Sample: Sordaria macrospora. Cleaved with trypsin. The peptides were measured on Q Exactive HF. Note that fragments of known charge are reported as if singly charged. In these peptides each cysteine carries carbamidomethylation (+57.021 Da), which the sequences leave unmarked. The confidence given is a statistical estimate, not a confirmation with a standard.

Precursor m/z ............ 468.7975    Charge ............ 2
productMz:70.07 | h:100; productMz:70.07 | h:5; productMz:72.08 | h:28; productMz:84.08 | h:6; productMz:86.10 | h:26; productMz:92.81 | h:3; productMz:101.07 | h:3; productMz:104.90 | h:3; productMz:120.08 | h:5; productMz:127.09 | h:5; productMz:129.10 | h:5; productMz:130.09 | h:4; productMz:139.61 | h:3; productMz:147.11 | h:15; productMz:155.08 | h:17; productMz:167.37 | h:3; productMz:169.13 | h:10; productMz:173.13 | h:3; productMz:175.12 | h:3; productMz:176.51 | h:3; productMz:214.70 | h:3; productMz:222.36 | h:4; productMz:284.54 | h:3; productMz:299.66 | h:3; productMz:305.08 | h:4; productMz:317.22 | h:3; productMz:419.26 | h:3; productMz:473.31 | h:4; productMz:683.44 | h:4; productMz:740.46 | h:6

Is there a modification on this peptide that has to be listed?
Negative.

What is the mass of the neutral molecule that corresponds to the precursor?
By the relation M = (m/z − 1.00728) × 2, M is 935.580 Da.

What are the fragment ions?
147.11: y1+ +K
317.22: y3+ +GI
473.31: y5+ +GV
683.44: y7+ +PL
740.46: y8+ +G
419.26: y9++ +P
129.10: y1-H2O+
130.09: y1-NH3+
169.13: a2+
127.09: internal PG-CO
155.08: internal PG
70.07: immonium P
72.08: immonium V
84.08: immonium K-NH3
86.10: immonium L/I

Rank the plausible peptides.
VPGPLGVGIK
Estimated confidence: almost certain, 99%

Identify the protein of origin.
Serine peptidase (SMACR_09286, A0A8S8ZHI9), residues 318 to 327.

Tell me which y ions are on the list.
y1, y3, y5, y7, y8 and y9.

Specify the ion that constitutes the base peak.
m/z 70.07 is due to immonium P, that is, the immonium ion of proline.